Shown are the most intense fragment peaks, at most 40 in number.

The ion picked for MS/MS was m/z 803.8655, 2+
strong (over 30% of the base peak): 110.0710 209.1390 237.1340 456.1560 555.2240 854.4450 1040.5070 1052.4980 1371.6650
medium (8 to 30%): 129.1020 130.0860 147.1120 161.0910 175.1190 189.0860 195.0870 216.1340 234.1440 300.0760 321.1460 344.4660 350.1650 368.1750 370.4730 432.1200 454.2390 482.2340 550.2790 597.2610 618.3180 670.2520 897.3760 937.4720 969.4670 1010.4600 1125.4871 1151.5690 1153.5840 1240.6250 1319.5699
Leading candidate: STVGHDLNLDVC[Cysteinyl]SK
Reliability: 0.90
Mods: cysteinylation on C12
Elemental formula: C64H107N19O25S2
Precursor mass error: +2.3 ppm
Share of listed intensity explained: 52%
Bond coverage: 10 of 13
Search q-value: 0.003
Source protein: Large ribosomal subunit protein bL31 (rpmE, P0A7N0)
Residues: 26-39
Interpreted peaks: 110.07: imm(H), 456.16: y3, 555.22: y4, 1052.50: b10, 129.10: y1-H2O, 234.14: y2, 1125.49: y9, 147.11: y1, 189.09: b2, 597.26: b6, 195.09: internal GH, 454.24: a5, 482.23: b5, 1010.46: y8, 897.38: y7, 1319.57: y11, 216.13: y2-H2O, 161.09: a2, 130.09: y1-NH3, 1151.57: b11, 670.25: y5, 937.47: b9

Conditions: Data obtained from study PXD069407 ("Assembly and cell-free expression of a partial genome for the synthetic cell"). Sample conditions: material: cell-free expression reaction (PURE system); time: 16 h at 37 °C; extract: tryptic digest. enzyme=trypsin. Instrument used: Q Exactive.